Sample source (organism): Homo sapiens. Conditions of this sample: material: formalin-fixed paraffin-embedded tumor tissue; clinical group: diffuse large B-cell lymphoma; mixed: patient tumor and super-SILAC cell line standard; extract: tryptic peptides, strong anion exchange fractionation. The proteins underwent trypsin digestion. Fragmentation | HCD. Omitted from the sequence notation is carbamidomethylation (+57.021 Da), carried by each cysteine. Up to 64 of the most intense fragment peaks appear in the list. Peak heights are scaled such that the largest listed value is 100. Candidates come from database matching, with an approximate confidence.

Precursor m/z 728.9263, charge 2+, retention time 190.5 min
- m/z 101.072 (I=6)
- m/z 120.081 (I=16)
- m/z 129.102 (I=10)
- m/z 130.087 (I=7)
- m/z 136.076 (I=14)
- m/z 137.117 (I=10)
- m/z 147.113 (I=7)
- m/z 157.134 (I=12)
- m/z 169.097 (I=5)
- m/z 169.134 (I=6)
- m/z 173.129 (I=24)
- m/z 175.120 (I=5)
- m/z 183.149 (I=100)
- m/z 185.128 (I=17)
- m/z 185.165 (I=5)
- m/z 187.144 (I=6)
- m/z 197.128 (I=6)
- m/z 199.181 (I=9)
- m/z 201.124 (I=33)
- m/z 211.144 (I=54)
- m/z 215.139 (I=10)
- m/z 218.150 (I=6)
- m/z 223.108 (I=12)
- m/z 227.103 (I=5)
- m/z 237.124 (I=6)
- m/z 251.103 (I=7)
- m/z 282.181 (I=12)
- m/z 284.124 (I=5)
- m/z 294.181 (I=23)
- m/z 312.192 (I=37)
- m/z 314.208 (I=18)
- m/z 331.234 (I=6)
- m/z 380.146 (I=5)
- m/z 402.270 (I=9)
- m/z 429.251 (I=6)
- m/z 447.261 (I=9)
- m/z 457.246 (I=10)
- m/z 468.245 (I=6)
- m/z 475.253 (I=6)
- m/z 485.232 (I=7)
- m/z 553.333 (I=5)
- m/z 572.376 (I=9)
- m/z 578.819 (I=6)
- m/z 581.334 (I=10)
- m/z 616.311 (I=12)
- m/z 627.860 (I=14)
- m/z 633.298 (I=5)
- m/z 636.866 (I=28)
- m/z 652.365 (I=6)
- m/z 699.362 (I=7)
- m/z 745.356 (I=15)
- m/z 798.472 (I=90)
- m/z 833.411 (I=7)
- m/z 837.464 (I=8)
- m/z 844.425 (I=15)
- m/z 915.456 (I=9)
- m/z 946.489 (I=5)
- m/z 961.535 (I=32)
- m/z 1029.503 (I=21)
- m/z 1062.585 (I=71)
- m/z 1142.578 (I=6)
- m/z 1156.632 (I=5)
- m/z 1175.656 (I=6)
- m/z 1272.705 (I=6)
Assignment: LAPITYPQ[Deamidated]GLALAK [99%]
Molecular formula: C69H113N15O19
Calculated monoisotopic mass: 1455.8337 Da
Observed mass: 1455.838 Da
Residues whose order the peaks leave open: L1-A2, P7-Q8, G9-L10
Annotation: 129.10 = y1-H2O | 130.09 = y1-NH3 | 136.08 = immonium Y | 147.11 = y1 | 157.13 = a2 | 169.10 = internal AP | 183.15 = internal PI-CO | 185.13 = b2 | 187.14 = internal IT-CO | 197.13 = internal IT-H2O | 201.12 = y2-NH3 | 211.14 = internal PI | 215.14 = internal IT | 218.15 = y2 | 227.10 = internal PQ[Deamidated] | 282.18 = b3 | 284.12 = internal PQ[Deamidated]G | 294.18 = internal PIT-H2O | 312.19 = internal PIT | 314.21 = y3-NH3 | 331.23 = y3 | 402.27 = y4 | 468.25 = internal PQ[Deamidated]GLA | 475.25 = internal PITY | 572.38 = y6 | 627.86 = y12-H2O(2+) | 636.87 = y12(2+) | 798.47 = y8 | 961.54 = y9 | 1062.59 = y10 | 1175.66 = y11